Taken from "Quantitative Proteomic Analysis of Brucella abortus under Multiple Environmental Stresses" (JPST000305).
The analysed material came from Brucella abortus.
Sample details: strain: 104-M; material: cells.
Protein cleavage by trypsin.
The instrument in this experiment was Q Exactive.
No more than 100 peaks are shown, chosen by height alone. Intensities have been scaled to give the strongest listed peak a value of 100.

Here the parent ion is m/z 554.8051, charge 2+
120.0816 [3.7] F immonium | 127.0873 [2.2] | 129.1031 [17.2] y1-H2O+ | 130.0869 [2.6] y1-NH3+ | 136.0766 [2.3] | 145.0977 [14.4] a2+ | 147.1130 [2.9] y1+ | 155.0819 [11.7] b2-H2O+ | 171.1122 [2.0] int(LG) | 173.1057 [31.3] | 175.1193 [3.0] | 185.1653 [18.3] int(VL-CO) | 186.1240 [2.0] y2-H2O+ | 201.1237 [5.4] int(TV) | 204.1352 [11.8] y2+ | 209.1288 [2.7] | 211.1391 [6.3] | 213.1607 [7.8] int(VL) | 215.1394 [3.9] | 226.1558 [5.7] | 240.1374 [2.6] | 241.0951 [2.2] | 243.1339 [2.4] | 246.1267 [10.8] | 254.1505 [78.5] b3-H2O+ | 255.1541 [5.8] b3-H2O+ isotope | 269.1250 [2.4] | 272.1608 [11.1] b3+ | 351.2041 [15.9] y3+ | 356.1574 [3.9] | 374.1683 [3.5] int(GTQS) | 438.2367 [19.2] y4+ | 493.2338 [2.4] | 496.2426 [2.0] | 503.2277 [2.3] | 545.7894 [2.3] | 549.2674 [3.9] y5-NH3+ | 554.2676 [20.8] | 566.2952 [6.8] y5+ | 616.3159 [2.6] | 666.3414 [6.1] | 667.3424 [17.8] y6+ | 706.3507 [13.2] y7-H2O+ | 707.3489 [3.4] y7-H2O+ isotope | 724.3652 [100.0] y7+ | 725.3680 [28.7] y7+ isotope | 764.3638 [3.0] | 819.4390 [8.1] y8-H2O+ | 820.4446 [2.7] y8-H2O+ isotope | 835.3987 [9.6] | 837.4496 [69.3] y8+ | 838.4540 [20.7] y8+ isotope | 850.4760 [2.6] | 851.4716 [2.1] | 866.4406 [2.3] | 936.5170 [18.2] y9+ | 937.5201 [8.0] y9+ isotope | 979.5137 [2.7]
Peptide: ATVLGTQSFGK
Reliability: confident
Mods: none; Formula: C49H81N13O16; Explained intensity: 79%; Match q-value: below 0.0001; Organism: Brucella abortus; Neutral mass: 1107.596 Da